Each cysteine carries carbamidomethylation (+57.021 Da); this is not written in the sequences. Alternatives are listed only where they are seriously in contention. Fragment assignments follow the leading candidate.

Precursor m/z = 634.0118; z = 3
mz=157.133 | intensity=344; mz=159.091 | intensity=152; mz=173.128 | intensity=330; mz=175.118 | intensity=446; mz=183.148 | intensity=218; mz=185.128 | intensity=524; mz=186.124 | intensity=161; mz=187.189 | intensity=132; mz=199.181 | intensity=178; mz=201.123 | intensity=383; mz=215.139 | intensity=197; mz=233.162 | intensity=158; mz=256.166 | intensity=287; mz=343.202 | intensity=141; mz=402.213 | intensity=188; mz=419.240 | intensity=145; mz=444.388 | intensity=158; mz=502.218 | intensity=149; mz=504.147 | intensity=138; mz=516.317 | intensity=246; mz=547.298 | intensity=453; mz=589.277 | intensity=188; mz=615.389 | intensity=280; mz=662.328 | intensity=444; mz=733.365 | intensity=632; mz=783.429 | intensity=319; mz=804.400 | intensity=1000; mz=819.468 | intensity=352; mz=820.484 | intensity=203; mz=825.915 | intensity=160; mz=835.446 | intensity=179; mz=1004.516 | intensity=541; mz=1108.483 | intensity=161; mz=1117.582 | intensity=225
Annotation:
ion	m/z
y1	175.118
y3	419.240
y4	547.298
y5	662.328
y6	733.365
y7	804.400
y9	1004.516
b2	185.128
b3	256.166
b8	783.429
y3-NH3	402.213
a2	157.133
internal-LS-CO	173.128
internal-LS	201.123
Top candidate: LAAIGEDLLSIAADQPFR
Assignment confidence: very high
Error: +1.8 ppm | Share of listed intensity explained: 62% | Cleavages seen: 10 of 17 | Precursor neutral mass: 1899.014 Da

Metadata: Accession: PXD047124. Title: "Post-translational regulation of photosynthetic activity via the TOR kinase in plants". Sample: Nicotiana benthamiana. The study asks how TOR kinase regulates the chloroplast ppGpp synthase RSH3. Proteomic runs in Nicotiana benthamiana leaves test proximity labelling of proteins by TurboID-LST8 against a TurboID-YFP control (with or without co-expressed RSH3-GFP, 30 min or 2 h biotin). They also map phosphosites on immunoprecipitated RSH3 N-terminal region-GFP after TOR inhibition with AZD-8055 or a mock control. Conditions of this sample: material: leaf; treatment: biotin labelling; time: 30 min; extract: streptavidin enrichment of biotinylated proteins. The proteins had been digested by trypsin. Run on Q Exactive, fragmented with HCD.